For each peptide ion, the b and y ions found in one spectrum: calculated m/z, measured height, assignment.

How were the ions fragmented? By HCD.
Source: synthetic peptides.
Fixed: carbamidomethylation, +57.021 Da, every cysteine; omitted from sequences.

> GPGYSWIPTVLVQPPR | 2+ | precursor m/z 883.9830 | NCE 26
m/z 1006.604 I 100 <y9+>
m/z 761.362 I 20 <b7+>
m/z 1119.688 I 13 <y10+>
m/z 369.224 I 9 <y3+>
m/z 648.278 I 7 <b6+>
m/z 1305.768 I 6 <y11+>
m/z 1392.800 I 6 <y12+>
m/z 375.166 I 5 <b4+>
m/z 709.436 I 5 <y6+>
m/z 497.283 I 4 <y4+>
m/z 462.198 I 3 <b5+>
m/z 212.103 I 2 <b3+>
m/z 596.352 I 2 <y5+>
m/z 909.552 I 2 <y8+>
m/z 1058.531 I 2 <b10+>
m/z 1398.742 I 2 <b13+>
m/z 155.081 I 1 <b2+>
m/z 808.504 I 1 <y7+>

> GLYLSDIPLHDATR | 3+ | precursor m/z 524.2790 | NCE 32
m/z 809.426 I 100 <y7+>
m/z 405.217 I 69 <y7++>
m/z 562.788 I 40 <y10++>
m/z 461.759 I 23 <y8++>
m/z 334.176 I 19 <b3+>
m/z 619.330 I 19 <y11++>
m/z 599.290 I 18 <y5+>
m/z 300.148 I 12 <y5++>
m/z 1124.569 I 11 <y10+>
m/z 171.113 I 10 <b2+>
m/z 347.204 I 9 <y3+>
m/z 712.374 I 9 <y6+>
m/z 700.862 I 7 <y12++>
m/z 519.272 I 5 <y9++>
m/z 922.510 I 5 <y8+>
m/z 1037.537 I 4 <y9+>
m/z 175.119 I 3 <y1+>
m/z 356.690 I 3 <y6++>
m/z 276.167 I 1 <y2+>
m/z 447.260 I 1 <b4+>

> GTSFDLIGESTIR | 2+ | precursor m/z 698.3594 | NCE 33
m/z 662.347 I 100 <y6+>
m/z 775.431 I 48 <y7+>
m/z 1003.542 I 23 <y9+>
m/z 888.515 I 21 <y8+>
m/z 476.283 I 20 <y4+>
m/z 175.119 I 10 <y1+>
m/z 605.325 I 10 <y5+>
m/z 159.076 I 7 <b2+>
m/z 1150.610 I 6 <y10+>
m/z 389.251 I 4 <y3+>
m/z 508.204 I 4 <b5+>
m/z 621.288 I 4 <b6+>
m/z 1237.642 I 4 <y11+>
m/z 246.108 I 3 <b3+>
m/z 288.203 I 3 <y2+>

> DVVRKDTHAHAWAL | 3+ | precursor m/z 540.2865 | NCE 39
m/z 615.821 I 100 <b11++>
m/z 580.302 I 89 <b10++>
m/z 132.102 I 84 <y1+>
m/z 203.139 I 36 <y2+>
m/z 713.394 I 35 <b6+>
m/z 511.773 I 23 <b9++>
m/z 1022.538 I 22 <b9+>
m/z 215.103 I 16 <b2+>
m/z 476.254 I 13 <b8++>
m/z 951.501 I 12 <b8+>
m/z 598.367 I 10 <b5+>
m/z 708.860 I 10 <b12++>
m/z 470.272 I 9 <b4+>
m/z 744.379 I 9 <b13++>
m/z 814.442 I 4 <b7+>
m/z 314.171 I 2 <b3+>
m/z 357.201 I 2 <b6++>
m/z 805.410 I 2 <y7+>
m/z 1159.597 I 2 <b10+>

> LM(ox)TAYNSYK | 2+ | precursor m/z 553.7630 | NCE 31
m/z 846.399 I 100 <y7+>
m/z 745.352 I 30 <y6+>
m/z 674.314 I 26 <y5+>
m/z 261.127 I 17 <b2+>
m/z 511.251 I 15 <y4+>
m/z 397.208 I 13 <y3+>
m/z 993.435 I 13 <y8+>
m/z 147.113 I 10 <y1+>
m/z 310.176 I 8 <y2+>
m/z 362.174 I 6 <b3+>
m/z 497.221 I 5 <y8++>

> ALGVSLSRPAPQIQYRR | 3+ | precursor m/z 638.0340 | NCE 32
m/z 864.487 I 100 <y15++>
m/z 786.442 I 90 <y13++>
m/z 175.119 I 68 <y1+>
m/z 242.150 I 65 <b3+>
m/z 185.128 I 46 <b2+>
m/z 564.817 I 18 <y9++>
m/z 686.384 I 14 <y11++>
m/z 742.926 I 13 <y12++>
m/z 480.772 I 10 <y7++>
m/z 835.976 I 9 <y14++>
m/z 622.342 I 8 <y4+>
m/z 869.492 I 8 <b16++>
m/z 735.426 I 7 <y5+>
m/z 341.218 I 5 <b4+>
m/z 494.283 I 4 <y3+>
m/z 642.868 I 4 <y10++>
m/z 784.468 I 4 <b8+>
m/z 921.029 I 4 <y16++>
m/z 428.250 I 3 <b5+>
m/z 628.366 I 3 <b7+>
m/z 952.557 I 3 <b10+>
m/z 1128.627 I 3 <y9+>
m/z 166.114 I 2 <y2++>
m/z 247.645 I 2 <y3++>
m/z 368.217 I 2 <y5++>
m/z 863.485 I 2 <y6+>
m/z 1177.669 I 2 <b12+>

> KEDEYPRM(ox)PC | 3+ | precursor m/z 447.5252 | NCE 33
m/z 502.214 I 100 <b4+>
m/z 676.291 I 73 <y5+>
m/z 179.048 I 69 <y1+>
m/z 533.237 I 65 <b8++>
m/z 276.101 I 53 <y2+>
m/z 459.719 I 52 <b7++>
m/z 338.649 I 46 <y5++>
m/z 258.145 I 34 <b2+>
m/z 579.238 I 25 <y4+>
m/z 373.172 I 23 <b3+>
m/z 665.278 I 18 <b5+>
m/z 423.137 I 9 <y3+>
m/z 581.763 I 4 <b9++>
m/z 251.611 I 2 <b4++>
m/z 420.181 I 2 <y6++>
m/z 762.330 I 1 <b6+>

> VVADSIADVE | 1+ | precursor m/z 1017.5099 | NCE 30
m/z 472.240 I 100 <b5+>
m/z 385.208 I 99 <b4+>
m/z 199.144 I 93 <b2+>
m/z 771.388 I 74 <b8+>
m/z 585.324 I 67 <b6+>
m/z 270.181 I 42 <b3+>
m/z 656.361 I 24 <b7+>
m/z 247.129 I 21 <y2+>
m/z 433.193 I 10 <y4+>
m/z 148.060 I 7 <y1+>
m/z 546.277 I 6 <y5+>
m/z 870.457 I 6 <b9+>
m/z 362.156 I 4 <y3+>
m/z 633.309 I 3 <y6+>

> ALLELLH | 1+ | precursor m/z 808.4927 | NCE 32
m/z 427.255 I 100 <b4+>
m/z 156.077 I 83 <y1+>
m/z 269.161 I 58 <y2+>
m/z 540.339 I 56 <b5+>
m/z 298.213 I 40 <b3+>
m/z 382.245 I 23 <y3+>
m/z 185.128 I 18 <b2+>
m/z 511.287 I 10 <y4+>
m/z 653.423 I 10 <b6+>
m/z 624.372 I 5 <y5+>

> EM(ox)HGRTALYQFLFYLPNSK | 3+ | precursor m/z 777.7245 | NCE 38
m/z 445.241 I 100 <y4+>
m/z 558.325 I 16 <y5+>
m/z 234.145 I 14 <y2+>
m/z 602.282 I 13 <b10++>
m/z 912.436 I 12 <b8+>
m/z 400.179 I 11 <b7++>
m/z 456.721 I 11 <b8++>
m/z 538.253 I 11 <b9++>
m/z 868.456 I 11 <y7+>
m/z 721.388 I 10 <y6+>
m/z 348.188 I 9 <y3+>
m/z 1075.499 I 9 <b9+>
m/z 675.817 I 6 <b11++>
m/z 799.352 I 5 <b7+>
m/z 981.540 I 5 <y8+>
m/z 1203.557 I 4 <b10+>
m/z 147.113 I 3 <y1+>
m/z 277.085 I 2 <b2+>
m/z 802.430 I 2 <y13++>
m/z 1128.609 I 2 <y9+>
m/z 414.144 I 1 <b3+>
m/z 732.359 I 1 <b12++>

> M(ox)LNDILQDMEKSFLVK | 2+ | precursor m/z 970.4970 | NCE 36
m/z 490.197 I 100 <b4+>
m/z 261.127 I 65 <b2+>
m/z 593.366 I 31 <y5+>
m/z 1337.713 I 29 <y11+>
m/z 147.113 I 28 <y1+>
m/z 375.170 I 25 <b3+>
m/z 246.181 I 24 <y2+>
m/z 1096.571 I 22 <y9+>
m/z 721.461 I 19 <y6+>
m/z 981.544 I 17 <y8+>
m/z 603.281 I 16 <b5+>
m/z 1224.629 I 10 <y10+>
m/z 359.265 I 8 <y3+>
m/z 506.334 I 7 <y4+>
m/z 850.503 I 6 <y7+>

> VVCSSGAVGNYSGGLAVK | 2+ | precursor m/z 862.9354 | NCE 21
m/z 965.505 I 100 <y10+>
m/z 763.867 I 80 <y16++>
m/z 760.366 I 53 <b8+>
m/z 661.297 I 33 <b7+>
m/z 1064.573 I 33 <y11+>
m/z 359.175 I 27 <b3+>
m/z 1192.632 I 27 <y13+>
m/z 1366.696 I 20 <y15+>
m/z 147.113 I 13 <y1+>
m/z 317.218 I 13 <y3+>
m/z 631.377 I 13 <y7+>
m/z 794.441 I 13 <y8+>
m/z 908.484 I 13 <y9+>
m/z 1135.611 I 13 <y12+>
m/z 1279.664 I 13 <y14+>
m/z 246.181 I 7 <y2+>
m/z 544.345 I 7 <y6+>
m/z 1578.758 I 7 <b17+>

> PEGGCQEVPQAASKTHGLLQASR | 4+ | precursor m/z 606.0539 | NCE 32
m/z 782.931 I 100 <y15++>
m/z 522.290 I 49 <y15+++>
m/z 758.277 I 39 <b7+>
m/z 670.376 I 26 <y13++>
m/z 857.346 I 16 <b8+>
m/z 629.235 I 14 <b6+>
m/z 634.857 I 11 <y12++>
m/z 501.176 I 10 <b5+>
m/z 734.405 I 10 <y14++>
m/z 744.436 I 9 <y7+>
m/z 881.495 I 7 <y8+>
m/z 982.543 I 7 <y9+>
m/z 574.331 I 5 <y5+>
m/z 599.339 I 5 <y11++>
m/z 461.247 I 4 <y4+>
m/z 175.119 I 3 <y1+>
m/z 227.103 I 3 <b2+>
m/z 341.146 I 3 <b4+>
m/z 441.251 I 3 <y8++>
m/z 1197.670 I 3 <y11+>
m/z 284.124 I 2 <b3+>
m/z 333.188 I 2 <y3+>
m/z 491.775 I 2 <y9++>
m/z 555.313 I 2 <y16+++>
m/z 555.823 I 2 <y10++>
m/z 687.415 I 2 <y6+>
m/z 1110.638 I 2 <y10+>
m/z 1268.707 I 2 <y12+>
m/z 1339.744 I 2 <y13+>
m/z 262.151 I 1 <y2+>
m/z 896.987 I 1 <y17++>

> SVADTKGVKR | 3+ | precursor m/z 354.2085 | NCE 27
m/z 437.759 I 100 <y8++>
m/z 344.727 I 46 <y6++>
m/z 459.304 I 36 <y4+>
m/z 402.240 I 14 <y7++>
m/z 187.108 I 13 <b2+>
m/z 587.399 I 9 <y5+>
m/z 175.119 I 8 <y1+>
m/z 487.293 I 6 <y9++>
m/z 688.446 I 6 <y6+>
m/z 294.203 I 5 <y5++>
m/z 303.214 I 2 <y2+>
m/z 803.473 I 2 <y7+>